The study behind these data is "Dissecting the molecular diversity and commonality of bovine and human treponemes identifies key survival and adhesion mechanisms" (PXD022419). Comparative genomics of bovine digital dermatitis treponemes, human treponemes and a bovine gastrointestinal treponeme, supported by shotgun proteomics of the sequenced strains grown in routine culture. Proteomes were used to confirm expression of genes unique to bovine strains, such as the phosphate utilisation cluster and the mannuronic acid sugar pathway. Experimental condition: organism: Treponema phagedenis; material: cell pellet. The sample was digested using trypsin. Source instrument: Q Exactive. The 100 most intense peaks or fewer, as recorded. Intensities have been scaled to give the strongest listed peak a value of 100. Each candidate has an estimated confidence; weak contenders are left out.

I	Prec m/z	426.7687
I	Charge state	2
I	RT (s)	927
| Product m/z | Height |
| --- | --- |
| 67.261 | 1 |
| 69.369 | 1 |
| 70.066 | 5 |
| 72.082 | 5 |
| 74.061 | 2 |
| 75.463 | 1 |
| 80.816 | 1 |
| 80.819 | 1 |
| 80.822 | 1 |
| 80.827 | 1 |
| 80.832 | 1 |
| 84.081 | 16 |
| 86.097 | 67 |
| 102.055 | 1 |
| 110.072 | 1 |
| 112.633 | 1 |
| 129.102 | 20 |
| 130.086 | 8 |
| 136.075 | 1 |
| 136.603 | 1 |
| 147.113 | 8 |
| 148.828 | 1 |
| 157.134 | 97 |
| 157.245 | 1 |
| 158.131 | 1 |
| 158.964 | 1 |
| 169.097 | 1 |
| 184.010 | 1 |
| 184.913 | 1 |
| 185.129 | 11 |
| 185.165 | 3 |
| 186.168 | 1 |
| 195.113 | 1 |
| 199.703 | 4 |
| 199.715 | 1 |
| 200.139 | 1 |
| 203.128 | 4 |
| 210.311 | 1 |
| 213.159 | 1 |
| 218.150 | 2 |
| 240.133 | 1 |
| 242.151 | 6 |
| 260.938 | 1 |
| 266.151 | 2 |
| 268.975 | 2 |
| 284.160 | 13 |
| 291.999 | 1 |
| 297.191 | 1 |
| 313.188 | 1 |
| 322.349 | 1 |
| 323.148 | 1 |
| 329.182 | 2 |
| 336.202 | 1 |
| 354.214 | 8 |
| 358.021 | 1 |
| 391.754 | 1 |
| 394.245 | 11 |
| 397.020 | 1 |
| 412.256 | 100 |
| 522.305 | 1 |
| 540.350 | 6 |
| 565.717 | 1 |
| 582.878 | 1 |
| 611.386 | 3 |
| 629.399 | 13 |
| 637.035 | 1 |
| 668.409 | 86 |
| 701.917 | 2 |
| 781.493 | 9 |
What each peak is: {"70.066": "Imm-P", "84.081": "Imm-K-NH3", "86.097": "Imm-L/I", "129.102": "y1-H2O", "130.086": "y1-NH3", "147.113": "y1", "157.134": "a2", "169.097": "internal-PA", "185.129": "b2", "195.113": "internal-PP", "200.139": "y2-H2O", "218.150": "y2", "242.151": "b3", "266.151": "internal-PPA", "297.191": "y3-H2O", "313.188": "b4", "354.214": "internal-GAKP", "394.245": "y4-H2O", "412.256": "y4", "540.350": "y5", "611.386": "y6", "668.409": "y7", "781.493": "y8"}
Peptide candidates:
#1 AIGAKPPAK	near certain
Mods: none | Molecular formula: C39H69N11O10 | Calculated mass: 851.5229 Da | Precursor mass error: -0.0 ppm | Backbone bonds with an ion: 7 of 8 | Order taken from the database: none